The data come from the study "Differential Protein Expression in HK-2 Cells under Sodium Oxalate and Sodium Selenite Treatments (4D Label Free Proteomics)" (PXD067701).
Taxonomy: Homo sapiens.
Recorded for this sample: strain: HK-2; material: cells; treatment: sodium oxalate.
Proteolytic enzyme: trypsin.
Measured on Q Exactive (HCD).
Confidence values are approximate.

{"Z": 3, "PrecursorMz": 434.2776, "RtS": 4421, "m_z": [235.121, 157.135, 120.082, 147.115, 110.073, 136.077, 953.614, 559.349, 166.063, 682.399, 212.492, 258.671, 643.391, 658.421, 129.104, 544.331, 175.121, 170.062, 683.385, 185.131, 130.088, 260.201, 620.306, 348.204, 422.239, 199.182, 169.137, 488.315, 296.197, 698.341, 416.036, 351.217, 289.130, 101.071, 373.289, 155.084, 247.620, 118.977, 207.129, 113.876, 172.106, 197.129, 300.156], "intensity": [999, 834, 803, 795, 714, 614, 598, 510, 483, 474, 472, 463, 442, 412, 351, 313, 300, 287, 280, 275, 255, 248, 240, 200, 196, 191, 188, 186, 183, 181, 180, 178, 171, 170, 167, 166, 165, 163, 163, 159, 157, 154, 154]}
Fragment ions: 110.07 (Imm-H), 129.10 (y(1)-18), 130.09 (y(1)-17), 147.12 (y(1)), 260.20 (y(2)), 300.16 (internal-ADL), 348.20 (b(3)), 373.29 (y(3)), 488.32 (y(4)), 544.33 (b(5)), 559.35 (y(5)), 643.39 (b(6)), 658.42 (y(6)), 953.61 (y(9))
Suggested sequence: LPHPVVVADLLK
Assignment confidence: confident, 99%
Modifications: none | Chemical formula: C62H105N15O15 | Bonds covered: 8 of 11 | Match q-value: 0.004 | Source protein: Nucleolar pre-ribosomal-associated protein 1 (URB1, O60287) | Protein's organism: Homo sapiens | Neutral mass: 1299.811 Da